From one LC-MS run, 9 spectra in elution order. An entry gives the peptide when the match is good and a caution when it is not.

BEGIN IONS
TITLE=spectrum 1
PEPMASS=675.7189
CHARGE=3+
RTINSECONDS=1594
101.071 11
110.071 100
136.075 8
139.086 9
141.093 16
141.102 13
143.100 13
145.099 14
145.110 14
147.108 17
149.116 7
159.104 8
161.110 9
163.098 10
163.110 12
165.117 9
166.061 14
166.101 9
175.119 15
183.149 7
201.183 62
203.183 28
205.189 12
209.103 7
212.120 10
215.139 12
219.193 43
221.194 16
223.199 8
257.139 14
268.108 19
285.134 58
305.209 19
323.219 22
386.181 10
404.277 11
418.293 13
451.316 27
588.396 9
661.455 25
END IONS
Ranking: {"FHTIVISTQHAEPLK(+304.21)": "35%"}
Observed mass: 2024.135 Da
What each peak is: 451.316 = y1; 661.455 = y3; 285.134 = b2; 386.181 = b3; 257.139 = a2; 101.071 = Imm-Q; 110.071 = Imm-H

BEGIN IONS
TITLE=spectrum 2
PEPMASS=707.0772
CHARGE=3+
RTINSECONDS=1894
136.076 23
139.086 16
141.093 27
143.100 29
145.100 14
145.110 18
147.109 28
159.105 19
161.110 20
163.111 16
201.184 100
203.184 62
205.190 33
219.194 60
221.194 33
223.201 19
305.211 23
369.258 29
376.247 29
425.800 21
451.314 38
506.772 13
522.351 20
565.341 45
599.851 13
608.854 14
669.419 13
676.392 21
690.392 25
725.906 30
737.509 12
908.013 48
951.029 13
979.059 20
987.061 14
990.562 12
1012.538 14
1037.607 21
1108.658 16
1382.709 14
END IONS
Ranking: {"(+304.21)-K(+304.21)LAADSYAFAK(+304.21) plus a sodium ion in place of a proton (+21.982 Da), site not determined": "90%"}
Observed mass: 2118.210 Da
What each peak is: 451.314 = y1; 522.351 = y2; 669.419 = y3; 1382.709 = y10; 737.509 = b1; 369.258 = b1^2; 425.800 = b2^2; 565.341 = b5^2; 608.854 = b6^2; 690.392 = b7^2; 725.906 = b8^2; 599.851 = b6-H2O^2; 136.076 = Imm-Y; 305.211 = tag ion

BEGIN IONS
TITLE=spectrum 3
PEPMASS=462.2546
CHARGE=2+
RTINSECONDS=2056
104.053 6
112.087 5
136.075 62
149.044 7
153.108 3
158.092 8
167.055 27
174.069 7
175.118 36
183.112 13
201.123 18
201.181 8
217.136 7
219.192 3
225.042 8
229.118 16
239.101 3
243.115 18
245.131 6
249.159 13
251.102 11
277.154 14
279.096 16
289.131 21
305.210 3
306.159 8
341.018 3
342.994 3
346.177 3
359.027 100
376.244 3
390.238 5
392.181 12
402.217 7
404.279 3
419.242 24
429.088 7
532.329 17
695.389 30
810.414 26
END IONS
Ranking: {"IDYIIMR": "50%", "IDYILMR": "50%"}
Observed mass: 922.495 Da
What each peak is under the best match: 175.118 = y1; 306.159 = y2; 419.242 = y3; 532.329 = y4; 695.389 = y5; 810.414 = y6; 229.118 = b2; 392.181 = b3; 158.092 = y1-NH3; 289.131 = y2-NH3; 402.217 = y3-NH3; 201.123 = a2; 217.136 = internal IM-CO; 245.131 = internal IM; 249.159 = internal YI-CO; 251.102 = internal DY-CO; 277.154 = internal YI; 279.096 = internal DY; 390.238 = internal YII; 104.053 = Imm-M; 112.087 = Imm-R-NH3; 136.075 = Imm-Y

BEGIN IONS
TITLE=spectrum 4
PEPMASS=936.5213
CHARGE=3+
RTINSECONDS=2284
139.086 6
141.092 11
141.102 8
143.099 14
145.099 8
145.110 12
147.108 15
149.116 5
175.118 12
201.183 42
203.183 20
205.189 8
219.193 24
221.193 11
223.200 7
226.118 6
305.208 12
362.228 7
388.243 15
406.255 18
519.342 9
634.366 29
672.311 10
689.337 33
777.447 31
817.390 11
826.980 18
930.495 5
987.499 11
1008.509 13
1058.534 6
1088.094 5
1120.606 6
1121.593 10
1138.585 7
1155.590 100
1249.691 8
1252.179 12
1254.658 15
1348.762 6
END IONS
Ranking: {"(+304.21)-VGDAHEELGETVSK(+304.21)IPVYVR as its M+1 isotope": "55%", "(+304.21)-IADERAAGK(+304.21)AASLQPQQM(+15.99)AAR": "15%"}
Observed mass: 2806.542 Da (M+1 peak)
What each peak is under the best match: 175.118 = y1; 1155.590 = b8

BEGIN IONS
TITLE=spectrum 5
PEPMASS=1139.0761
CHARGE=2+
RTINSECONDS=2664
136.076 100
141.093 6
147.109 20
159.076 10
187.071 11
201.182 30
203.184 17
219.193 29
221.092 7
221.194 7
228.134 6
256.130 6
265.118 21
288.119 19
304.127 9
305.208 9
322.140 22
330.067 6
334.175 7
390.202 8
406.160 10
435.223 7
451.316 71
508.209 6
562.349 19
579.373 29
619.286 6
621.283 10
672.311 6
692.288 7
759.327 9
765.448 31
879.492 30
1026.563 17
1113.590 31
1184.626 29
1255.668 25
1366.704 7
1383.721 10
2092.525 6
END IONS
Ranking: {"LGYTGESSVQAASFNWQK(+304.21)": "99%"}
Chemical formula: C95[13C]7H153N26[15N]O32 | Calculated mass: 2276.1380 Da | Error: -0.2 ppm | Observed mass: 2276.138 Da
What each peak is: 451.316 = y1; 579.373 = y2; 765.448 = y3; 879.492 = y4; 1026.563 = y5; 1113.590 = y6; 1184.626 = y7; 1255.668 = y8; 1383.721 = y9; 334.175 = b3; 435.223 = b4; 621.283 = b6; 562.349 = y2-NH3; 1366.704 = y9-NH3; 159.076 = internal TG; 187.071 = internal GE; 221.092 = internal GY; 228.134 = internal VQ; 265.118 = internal YT; 288.119 = internal TGE; 136.076 = Imm-Y; 305.208 = tag ion

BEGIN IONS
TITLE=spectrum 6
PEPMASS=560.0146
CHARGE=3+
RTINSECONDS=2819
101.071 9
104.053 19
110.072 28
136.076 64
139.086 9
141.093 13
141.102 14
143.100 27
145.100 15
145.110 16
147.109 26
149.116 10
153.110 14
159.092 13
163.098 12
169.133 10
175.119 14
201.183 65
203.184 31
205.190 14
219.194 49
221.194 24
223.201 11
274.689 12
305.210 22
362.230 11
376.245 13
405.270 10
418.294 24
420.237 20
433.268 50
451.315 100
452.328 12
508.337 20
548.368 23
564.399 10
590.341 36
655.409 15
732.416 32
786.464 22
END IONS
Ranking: unknown
Observed mass: 1677.022 Da

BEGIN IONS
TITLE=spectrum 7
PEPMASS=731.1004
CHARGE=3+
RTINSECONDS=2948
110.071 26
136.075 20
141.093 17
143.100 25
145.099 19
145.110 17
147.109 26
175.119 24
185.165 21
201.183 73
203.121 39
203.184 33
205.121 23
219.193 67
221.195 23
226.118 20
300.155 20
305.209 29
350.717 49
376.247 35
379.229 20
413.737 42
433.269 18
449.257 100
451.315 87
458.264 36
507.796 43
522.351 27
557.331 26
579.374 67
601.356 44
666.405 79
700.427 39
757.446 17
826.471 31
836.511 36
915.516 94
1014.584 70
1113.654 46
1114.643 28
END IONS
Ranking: {"(+304.21)-AGPAVGSAVVIQ(+0.98)GLSGAK(+304.21)": "70%", "(+304.21)-AGPAVGSAVVIQGLSGAK(+304.21) as its M+1 isotope": "20%"}
Observed mass: 2190.279 Da
What each peak is under the best match: 451.315 = y1; 522.351 = y2; 579.374 = y3; 666.405 = y4; 836.511 = y6; 376.247 = b1; 433.269 = b2; 601.356 = b4; 700.427 = b5; 757.446 = b6; 915.516 = b8; 1014.584 = b9; 1113.654 = b10; 826.471 = b7-H2O; 226.118 = internal GPA; 300.155 = internal IQ(+0.98)G; 305.209 = tag ion

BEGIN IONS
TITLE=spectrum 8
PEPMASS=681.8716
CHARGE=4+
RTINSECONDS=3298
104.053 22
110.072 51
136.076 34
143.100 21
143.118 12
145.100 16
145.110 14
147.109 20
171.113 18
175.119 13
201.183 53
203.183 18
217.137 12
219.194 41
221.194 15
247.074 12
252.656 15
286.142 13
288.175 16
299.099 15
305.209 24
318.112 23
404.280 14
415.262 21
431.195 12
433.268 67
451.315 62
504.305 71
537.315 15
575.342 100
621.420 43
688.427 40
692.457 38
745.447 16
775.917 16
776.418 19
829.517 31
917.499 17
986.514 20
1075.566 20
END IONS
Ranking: {"(+304.21)-GAAALGGGGGSGEAARRLGAAAAGPAVAR": "60%"}
Observed mass: 2723.457 Da
What each peak is: 175.119 = y1; 1075.566 = y25^2; 433.268 = b2; 504.305 = b3; 575.342 = b4; 688.427 = b5; 745.447 = b6; 415.262 = b2-H2O; 305.209 = tag ion

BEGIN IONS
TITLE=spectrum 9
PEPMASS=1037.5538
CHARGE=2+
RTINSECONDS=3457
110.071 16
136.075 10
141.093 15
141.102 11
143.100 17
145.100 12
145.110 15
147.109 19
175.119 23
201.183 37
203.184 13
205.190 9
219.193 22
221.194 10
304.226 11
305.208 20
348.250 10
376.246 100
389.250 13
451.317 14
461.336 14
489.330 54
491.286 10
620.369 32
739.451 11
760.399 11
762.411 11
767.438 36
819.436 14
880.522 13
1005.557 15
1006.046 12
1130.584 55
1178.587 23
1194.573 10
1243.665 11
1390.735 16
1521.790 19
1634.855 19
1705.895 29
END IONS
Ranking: {"(+304.21)-ALMFIPSTM(+15.99)PFELTR": "70%"}
Observed mass: 2073.093 Da
What each peak is: 175.119 = y1; 389.250 = y3; 762.411 = y6; 1194.573 = y10; 376.246 = b1; 489.330 = b2; 620.369 = b3; 767.438 = b4; 880.522 = b5; 1130.584 = y10-CH4SO; 1243.665 = y11-CH4SO; 1390.735 = y12-CH4SO; 1634.855 = y14-CH4SO; 348.250 = a1; 461.336 = a2

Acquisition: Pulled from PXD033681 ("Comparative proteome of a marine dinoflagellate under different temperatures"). The sample analysed here came from Prorocentrum donghaiense. The study asks how temperature changes the proteome of the marine dinoflagellate Prorocentrum donghaiense. Cultures were acclimated semi-continuously at 19, 22, 25 and 28 °C, and two biological replicates per temperature were combined in one iTRAQ 8-plex set that was fractionated before LC-MS/MS. The sample: material: cells; medium: K medium in filtered seawater (30 psu); itraq mix: 19, 22, 25 and 28 °C, two biological replicates each. Digestion protease: trypsin. Precursors were fragmented using HCD; instrument: Q Exactive.